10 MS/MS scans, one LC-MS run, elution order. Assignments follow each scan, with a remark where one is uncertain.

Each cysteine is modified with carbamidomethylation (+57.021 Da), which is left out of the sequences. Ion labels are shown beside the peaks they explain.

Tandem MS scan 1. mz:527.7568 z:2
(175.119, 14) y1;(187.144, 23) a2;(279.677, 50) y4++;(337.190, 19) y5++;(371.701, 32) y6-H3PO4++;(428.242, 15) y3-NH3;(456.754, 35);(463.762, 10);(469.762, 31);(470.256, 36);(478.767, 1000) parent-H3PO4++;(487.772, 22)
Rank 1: TLS(+79.97)DLNRR (prob. 95%)
PTMs: phosphorylation on S3
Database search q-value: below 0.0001

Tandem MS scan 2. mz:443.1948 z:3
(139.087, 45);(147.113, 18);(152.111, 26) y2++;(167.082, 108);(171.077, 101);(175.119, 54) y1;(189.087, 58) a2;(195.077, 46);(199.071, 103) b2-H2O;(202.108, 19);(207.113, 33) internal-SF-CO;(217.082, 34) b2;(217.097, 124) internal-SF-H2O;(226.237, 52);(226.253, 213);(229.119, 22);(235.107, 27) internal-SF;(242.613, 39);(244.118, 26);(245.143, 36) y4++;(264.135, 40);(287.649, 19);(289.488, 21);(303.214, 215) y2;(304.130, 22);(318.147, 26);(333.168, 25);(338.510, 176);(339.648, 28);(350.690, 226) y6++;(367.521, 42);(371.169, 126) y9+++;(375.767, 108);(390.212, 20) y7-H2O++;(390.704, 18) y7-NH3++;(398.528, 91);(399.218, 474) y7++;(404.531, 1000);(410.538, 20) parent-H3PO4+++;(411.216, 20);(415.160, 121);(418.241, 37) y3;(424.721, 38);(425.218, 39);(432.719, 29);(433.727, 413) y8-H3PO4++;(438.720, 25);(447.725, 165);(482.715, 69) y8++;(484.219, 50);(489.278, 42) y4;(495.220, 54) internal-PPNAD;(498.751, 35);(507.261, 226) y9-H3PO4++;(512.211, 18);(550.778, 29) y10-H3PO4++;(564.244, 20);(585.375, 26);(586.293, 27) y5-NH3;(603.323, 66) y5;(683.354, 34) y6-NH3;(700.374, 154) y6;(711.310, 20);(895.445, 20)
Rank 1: ESFS(+79.97)PPNADKR (prob. 99%)
PTMs: phosphorylation on S4
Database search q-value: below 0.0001

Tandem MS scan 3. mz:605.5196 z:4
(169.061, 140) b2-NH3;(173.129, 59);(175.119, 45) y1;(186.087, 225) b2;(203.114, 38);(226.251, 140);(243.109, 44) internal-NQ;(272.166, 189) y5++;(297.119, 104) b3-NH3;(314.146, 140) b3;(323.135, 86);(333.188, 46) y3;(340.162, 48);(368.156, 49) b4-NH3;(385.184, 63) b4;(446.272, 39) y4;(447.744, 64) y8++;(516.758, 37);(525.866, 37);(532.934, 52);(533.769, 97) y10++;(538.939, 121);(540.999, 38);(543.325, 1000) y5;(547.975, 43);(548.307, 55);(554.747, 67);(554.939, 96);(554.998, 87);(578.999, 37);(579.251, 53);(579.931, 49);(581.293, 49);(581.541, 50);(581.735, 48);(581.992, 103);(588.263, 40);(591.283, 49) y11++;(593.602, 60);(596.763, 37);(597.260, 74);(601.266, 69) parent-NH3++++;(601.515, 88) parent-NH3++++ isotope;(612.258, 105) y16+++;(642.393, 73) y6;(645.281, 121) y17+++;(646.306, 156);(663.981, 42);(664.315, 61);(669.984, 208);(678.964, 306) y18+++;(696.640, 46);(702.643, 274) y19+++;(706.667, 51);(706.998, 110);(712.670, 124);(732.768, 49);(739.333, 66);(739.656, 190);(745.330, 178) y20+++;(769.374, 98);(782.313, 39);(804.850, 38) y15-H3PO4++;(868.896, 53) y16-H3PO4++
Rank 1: ANQATVKEDNS(+79.97)DGDDHVPIASR (prob. 98%)
PTMs: phosphorylation on S11
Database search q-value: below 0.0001

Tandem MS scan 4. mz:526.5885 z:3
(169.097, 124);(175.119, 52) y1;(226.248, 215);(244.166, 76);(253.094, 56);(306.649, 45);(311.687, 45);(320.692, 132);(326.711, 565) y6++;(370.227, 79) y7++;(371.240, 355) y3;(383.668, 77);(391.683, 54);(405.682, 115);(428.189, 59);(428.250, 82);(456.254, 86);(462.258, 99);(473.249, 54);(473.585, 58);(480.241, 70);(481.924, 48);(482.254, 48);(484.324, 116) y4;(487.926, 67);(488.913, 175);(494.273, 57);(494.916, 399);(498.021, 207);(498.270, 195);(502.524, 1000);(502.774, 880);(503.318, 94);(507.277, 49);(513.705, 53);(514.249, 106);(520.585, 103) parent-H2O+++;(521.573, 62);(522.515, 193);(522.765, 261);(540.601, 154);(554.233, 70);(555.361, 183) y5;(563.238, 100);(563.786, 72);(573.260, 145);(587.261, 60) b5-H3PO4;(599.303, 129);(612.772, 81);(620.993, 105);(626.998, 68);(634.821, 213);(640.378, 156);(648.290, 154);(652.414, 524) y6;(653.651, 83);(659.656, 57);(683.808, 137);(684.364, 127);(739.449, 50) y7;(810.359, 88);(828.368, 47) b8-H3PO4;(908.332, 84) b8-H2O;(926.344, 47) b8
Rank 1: KQCTS(+79.97)PGSPAIPVR (prob. 85%); else KQCT(+79.97)SPGSPAIPVR (prob. 15%)
These differ only in where the modification sits.
PTMs: phosphorylation on S5

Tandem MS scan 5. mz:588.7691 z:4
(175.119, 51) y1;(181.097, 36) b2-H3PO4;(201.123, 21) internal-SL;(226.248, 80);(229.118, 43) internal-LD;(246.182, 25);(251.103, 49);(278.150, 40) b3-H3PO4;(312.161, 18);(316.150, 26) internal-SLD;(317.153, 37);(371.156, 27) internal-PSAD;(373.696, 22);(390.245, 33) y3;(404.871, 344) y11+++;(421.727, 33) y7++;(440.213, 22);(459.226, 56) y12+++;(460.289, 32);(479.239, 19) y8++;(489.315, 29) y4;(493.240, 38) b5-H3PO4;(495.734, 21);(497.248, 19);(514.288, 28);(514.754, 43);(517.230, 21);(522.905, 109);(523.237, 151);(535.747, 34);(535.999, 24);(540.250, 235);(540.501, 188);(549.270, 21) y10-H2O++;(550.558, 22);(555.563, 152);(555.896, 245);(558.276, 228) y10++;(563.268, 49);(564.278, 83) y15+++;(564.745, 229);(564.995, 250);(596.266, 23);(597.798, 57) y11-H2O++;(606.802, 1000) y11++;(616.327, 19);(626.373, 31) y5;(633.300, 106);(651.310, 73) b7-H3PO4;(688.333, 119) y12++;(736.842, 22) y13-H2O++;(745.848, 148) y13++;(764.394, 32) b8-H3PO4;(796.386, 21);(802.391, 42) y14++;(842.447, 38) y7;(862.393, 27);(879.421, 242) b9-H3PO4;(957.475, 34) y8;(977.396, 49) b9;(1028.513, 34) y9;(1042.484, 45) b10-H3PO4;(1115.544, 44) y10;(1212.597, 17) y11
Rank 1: T(+79.97)PPTNASLDYPSADSEHVSKR (prob. 95%)
PTMs: phosphorylation on T1
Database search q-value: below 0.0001

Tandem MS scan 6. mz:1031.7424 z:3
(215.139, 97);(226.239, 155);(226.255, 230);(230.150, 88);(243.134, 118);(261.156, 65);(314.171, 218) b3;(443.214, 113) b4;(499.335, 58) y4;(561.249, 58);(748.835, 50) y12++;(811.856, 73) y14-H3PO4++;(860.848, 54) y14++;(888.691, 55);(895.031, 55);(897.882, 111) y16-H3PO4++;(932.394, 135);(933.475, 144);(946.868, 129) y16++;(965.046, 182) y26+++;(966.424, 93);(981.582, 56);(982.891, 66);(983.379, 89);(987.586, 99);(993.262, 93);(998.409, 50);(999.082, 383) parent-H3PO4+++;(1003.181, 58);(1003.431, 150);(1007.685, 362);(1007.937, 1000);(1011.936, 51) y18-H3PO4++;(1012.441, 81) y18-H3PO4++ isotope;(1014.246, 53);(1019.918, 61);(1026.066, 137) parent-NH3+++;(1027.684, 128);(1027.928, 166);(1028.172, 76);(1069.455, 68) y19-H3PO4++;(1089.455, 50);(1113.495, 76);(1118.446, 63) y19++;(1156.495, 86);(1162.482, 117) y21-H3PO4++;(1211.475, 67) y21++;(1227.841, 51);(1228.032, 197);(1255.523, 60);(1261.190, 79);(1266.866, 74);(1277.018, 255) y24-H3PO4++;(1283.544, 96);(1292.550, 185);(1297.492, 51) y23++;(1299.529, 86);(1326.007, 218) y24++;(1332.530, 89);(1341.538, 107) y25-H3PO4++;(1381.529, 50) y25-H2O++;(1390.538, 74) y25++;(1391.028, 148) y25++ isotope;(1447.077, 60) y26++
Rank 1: AEIEGGDGEDLDGDGS(+79.97)GS(+79.97)EEEKEERPVK (prob. 90%)
PTMs: phosphorylation on S16 and phosphorylation on S18
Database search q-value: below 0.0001

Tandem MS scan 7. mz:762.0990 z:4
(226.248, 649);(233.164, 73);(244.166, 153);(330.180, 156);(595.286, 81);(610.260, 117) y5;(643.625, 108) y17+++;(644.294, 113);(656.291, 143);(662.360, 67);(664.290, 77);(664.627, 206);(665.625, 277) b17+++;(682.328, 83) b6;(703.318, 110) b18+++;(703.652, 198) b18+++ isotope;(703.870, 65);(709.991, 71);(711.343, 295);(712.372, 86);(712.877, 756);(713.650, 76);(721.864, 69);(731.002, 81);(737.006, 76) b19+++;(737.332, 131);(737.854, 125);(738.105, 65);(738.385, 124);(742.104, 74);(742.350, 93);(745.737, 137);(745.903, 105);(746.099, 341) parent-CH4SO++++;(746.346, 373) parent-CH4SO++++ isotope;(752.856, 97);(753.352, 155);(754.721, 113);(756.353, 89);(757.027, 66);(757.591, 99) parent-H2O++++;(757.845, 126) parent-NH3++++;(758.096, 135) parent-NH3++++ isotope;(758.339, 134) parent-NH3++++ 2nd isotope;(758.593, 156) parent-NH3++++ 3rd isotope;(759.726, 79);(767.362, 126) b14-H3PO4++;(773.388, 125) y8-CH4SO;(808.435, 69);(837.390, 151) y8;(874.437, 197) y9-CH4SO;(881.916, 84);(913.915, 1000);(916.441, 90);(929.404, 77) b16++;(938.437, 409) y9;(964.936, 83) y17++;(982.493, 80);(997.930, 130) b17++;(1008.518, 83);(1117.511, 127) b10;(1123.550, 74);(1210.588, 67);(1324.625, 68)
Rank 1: GLM(+15.99)HNISYGQPHS(+79.97)LPEHITGGISNSM(+15.99)R (prob. 85%)
PTMs: oxidation on M3, phosphorylation on S13 and oxidation on M26
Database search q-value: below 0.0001

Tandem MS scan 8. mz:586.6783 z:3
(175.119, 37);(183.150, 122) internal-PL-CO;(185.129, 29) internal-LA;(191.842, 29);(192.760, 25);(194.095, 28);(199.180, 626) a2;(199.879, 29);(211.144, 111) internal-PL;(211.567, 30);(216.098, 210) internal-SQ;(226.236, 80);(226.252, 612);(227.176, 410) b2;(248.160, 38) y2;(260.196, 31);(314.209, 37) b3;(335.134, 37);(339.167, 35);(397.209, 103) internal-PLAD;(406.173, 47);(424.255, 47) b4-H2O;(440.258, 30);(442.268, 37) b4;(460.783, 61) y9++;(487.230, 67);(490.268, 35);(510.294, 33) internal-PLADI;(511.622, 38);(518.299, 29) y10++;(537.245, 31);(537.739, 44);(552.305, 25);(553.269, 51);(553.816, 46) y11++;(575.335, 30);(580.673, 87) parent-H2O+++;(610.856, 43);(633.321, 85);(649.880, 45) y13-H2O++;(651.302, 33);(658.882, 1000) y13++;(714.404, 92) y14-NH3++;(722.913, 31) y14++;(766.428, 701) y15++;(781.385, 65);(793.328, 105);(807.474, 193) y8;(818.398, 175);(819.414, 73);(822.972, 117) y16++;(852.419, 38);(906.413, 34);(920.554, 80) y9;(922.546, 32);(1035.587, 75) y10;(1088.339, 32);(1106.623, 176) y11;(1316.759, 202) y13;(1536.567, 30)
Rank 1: ILSQPLADIGGKGLFTK (prob. 99%)
PTMs: none
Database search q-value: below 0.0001

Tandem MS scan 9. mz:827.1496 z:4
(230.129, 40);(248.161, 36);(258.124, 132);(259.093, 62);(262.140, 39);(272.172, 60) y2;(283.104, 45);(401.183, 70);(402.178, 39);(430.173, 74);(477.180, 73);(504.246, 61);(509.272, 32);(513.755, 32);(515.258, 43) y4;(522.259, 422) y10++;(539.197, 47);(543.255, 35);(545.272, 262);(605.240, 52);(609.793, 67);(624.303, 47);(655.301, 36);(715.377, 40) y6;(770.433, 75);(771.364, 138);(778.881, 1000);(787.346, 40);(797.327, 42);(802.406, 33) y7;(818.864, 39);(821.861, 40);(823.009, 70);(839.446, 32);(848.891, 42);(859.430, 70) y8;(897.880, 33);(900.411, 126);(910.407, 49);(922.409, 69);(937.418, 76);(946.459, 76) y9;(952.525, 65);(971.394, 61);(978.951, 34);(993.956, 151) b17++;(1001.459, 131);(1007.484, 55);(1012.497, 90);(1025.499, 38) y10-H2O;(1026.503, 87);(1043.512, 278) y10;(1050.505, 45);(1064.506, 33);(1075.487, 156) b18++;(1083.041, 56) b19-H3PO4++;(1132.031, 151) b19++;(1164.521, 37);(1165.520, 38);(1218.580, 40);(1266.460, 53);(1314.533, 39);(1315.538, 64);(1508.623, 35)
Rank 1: LVTSKS(+79.97)ELDLDHPNIEDYLPSGSSINEPR (prob. 40%); else LVTS(+79.97)KSELDLDHPNIEDYLPSGSSINEPR (prob. 30%); else LVT(+79.97)SKSELDLDHPNIEDYLPSGSSINEPR (prob. 15%)
These differ only in where the modification sits.
Source protein: Glycerol-3-phosphate acyltransferase 9 (GPAT9, Q8GWG0)
Likely co-fragmented peptide: AWYQTM(+15.99)ISDSDYTEFDNFTK (3+, m/z 826.69): 248.161 y2; 258.124 b2; 509.272 y4; 624.303 y5; 771.364 y6; 797.327 b6; 900.411 y7; 1001.459 y8; 1164.521 y9; 1314.533 b11

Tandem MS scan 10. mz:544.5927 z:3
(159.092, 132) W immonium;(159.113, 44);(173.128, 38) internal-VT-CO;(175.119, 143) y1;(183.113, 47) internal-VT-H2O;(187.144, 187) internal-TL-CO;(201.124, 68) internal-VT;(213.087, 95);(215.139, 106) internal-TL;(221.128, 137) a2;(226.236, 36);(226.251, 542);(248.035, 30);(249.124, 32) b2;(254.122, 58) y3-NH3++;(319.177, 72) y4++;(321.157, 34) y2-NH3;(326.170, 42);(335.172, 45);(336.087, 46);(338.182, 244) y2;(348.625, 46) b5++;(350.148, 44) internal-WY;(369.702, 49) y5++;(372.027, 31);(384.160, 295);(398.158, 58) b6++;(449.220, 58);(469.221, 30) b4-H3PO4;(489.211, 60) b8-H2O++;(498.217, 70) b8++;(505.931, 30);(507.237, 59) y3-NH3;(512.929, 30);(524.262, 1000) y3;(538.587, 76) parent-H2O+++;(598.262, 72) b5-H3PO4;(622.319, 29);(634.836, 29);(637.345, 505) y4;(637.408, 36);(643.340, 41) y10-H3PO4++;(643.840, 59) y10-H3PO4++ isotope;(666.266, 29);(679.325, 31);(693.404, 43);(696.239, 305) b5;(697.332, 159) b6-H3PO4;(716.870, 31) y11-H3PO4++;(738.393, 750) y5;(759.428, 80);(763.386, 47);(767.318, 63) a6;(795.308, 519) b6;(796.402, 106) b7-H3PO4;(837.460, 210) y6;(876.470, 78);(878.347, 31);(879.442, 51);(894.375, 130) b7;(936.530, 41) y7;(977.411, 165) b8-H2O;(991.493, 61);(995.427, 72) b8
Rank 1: TFT(+79.97)HEVVTLWYR (prob. 99%)
PTMs: phosphorylation on T3
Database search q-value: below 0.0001

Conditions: Sample: Arabidopsis thaliana. Recorded for this sample: strain: Col-0; genotype: wild type; material: shoot; treatment: abscisic acid (ABA); dose: 50 µM; time: 90 min; extract: phosphopeptide enrichment (HAMMOC). Peptides were produced with trypsin as the protease. For these measurements the instrument was Q Exactive and fragmentation was done by HCD.